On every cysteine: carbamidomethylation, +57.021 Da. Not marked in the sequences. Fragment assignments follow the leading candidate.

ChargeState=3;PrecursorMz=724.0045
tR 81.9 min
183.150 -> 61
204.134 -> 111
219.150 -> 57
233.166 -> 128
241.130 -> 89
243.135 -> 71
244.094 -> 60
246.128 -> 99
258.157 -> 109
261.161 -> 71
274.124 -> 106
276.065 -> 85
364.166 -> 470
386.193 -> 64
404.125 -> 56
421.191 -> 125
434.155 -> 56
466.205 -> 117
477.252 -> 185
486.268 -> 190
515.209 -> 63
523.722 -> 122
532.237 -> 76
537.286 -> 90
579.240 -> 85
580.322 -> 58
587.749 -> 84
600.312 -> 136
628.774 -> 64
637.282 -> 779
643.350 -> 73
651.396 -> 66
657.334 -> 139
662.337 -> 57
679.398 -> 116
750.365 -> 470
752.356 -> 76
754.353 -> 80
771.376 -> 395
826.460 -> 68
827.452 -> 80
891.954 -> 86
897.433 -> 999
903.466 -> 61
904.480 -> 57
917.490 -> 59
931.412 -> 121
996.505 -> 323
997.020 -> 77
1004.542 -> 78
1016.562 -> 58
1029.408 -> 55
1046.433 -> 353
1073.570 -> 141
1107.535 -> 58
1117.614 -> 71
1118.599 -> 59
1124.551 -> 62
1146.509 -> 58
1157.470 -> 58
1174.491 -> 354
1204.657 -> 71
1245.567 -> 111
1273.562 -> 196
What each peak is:
- y2+ +GK, 204.134
- y3+ +C, 364.166
- y4+ +I, 477.252
- y5+ +C, 637.282
- y6+ +I, 750.365
- y7+ +F, 897.433
- y8+ +V, 996.505
- y9+ +Q, 1124.551
- b2+ +TR, 258.157
- b4+ +LD, 486.268
- b5+ +N, 600.312
- b6+ +G, 657.334
- b7+ +N, 771.376
- b7++, 386.193
- b8+ +C, 931.412
- b8++, 466.205
- b9+ +D, 1046.433
- b9++, 523.722
- b10+ +Q, 1174.491
- b10++, 587.749
- b11+ +V, 1273.562
- y9-NH3+, 1107.535
- b2-NH3+, 241.130
- b7-NH3+, 754.353
- b9-NH3+, 1029.408
- b9-NH3++, 515.209
- b10-NH3+, 1157.470
- b10-NH3++, 579.240
- b11-NH3++, 628.774
- a11+, 1245.567
- int(FI-CO), 233.166
- int(DQ), 244.094
- int(IC-CO), 246.128
- int(FI), 261.161
- int(IC), 274.124
- int(CD), 276.065
- int(CDQ), 404.125
- int(FIC), 421.191
- int(CIC), 434.155
Shortlist:
1) TRLDNGNCDQVFICICGK, 99%
Elemental formula: C88H144N28O30S3; Theoretical neutral mass: 2168.9765 Da; Precursor error: +7.0 ppm; Intensity explained: 80%; Bond coverage: 14 of 17; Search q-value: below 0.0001; Protein: T-cell surface glycoprotein YE1/48 (Klra1, P20937); Species: Mus musculus; Neutral mass: 2168.992 Da; Order not shown by the fragments: T1-R2, L3-D4, G17-K18

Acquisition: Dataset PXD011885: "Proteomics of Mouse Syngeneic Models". The sample was prepared from Mus musculus. Experimental condition: strain: EL4; tumor type: T cell lymphoma; extract: membrane-enriched fraction. Cleavage enzyme: trypsin. Data were collected with HCD fragmentation on Q Exactive.